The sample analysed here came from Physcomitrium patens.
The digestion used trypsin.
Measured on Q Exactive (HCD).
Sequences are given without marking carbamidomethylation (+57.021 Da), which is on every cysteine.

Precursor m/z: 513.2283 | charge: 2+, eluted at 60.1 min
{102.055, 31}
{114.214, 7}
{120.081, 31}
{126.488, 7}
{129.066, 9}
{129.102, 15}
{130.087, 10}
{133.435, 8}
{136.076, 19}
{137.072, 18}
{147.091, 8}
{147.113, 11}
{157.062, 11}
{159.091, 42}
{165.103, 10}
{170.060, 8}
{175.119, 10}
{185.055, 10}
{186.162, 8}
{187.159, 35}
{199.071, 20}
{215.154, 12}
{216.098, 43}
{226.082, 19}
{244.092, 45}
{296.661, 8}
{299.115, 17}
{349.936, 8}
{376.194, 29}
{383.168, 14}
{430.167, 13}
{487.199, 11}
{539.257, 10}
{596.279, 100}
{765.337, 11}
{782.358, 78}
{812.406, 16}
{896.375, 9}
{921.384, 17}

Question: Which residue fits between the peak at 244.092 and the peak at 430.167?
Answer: Between the peaks lies a gap of 186.075, matching tryptophan (W), for which the residue mass is 186.079.

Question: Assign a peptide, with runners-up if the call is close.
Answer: NEWGYSNR - secure

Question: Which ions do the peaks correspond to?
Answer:
- y1, 175.119
- y3, 376.194
- y4, 539.257
- y5, 596.279
- y6, 782.358
- b2, 244.092
- b3, 430.167
- b4, 487.199
- y6-NH3, 765.337
- y6-NH3(2+), 383.168
- b2-H2O, 226.082
- a2, 216.098
- E immonium, 102.055
- Y immonium, 136.076
- W immonium, 159.091

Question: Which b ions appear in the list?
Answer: b2, b3 and b4.

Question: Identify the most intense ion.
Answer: Ion: y5. m/z: 596.279. Corresponds to the last 5 residues (GYSNR), charge 1+.